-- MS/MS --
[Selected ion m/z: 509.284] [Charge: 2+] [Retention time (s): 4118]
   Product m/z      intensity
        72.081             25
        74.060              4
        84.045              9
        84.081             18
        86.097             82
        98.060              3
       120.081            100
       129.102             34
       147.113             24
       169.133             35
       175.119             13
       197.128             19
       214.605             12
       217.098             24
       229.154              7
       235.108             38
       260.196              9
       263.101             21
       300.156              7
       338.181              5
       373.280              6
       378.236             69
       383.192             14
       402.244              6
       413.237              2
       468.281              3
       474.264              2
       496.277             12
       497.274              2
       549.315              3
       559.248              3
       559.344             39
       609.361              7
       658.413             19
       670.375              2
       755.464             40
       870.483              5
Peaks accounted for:
147.113 y1 +K
260.196 y2 +L
373.280 y3 +I
559.344 y5 +GE
658.413 y6 +V
755.464 y7 +P
378.236 y7²⁺
870.483 y8 +D
263.101 b2 +FD
129.102 y1-H2O
235.108 a2
169.133 internal PV-CO
197.128 internal PV
300.156 internal GEI
383.192 internal PVGE
413.237 internal GEIL
496.277 internal PVGEI
609.361 internal PVGEIL
72.081 imm. V
84.045 imm. E-H2O
84.081 imm. K-NH3
86.097 imm. L/I
120.081 imm. F
Best match: FDPVGEILK [confident, 99%]
PTMs: none; Formula: C48H76N10O14; Monoisotopic mass: 1016.5542 Da; Bonds covered: 7 of 8; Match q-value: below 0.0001; Order not fixed by the main ion series: G5-E6

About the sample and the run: Sample organism: Mus musculus. Conditions of this sample: material: nuclear extract; extract: GFP-trap immunoprecipitate. Protease for the digest: trypsin. The measurements used Q Exactive HF-X as the mass spectrometer and HCD for fragmentation.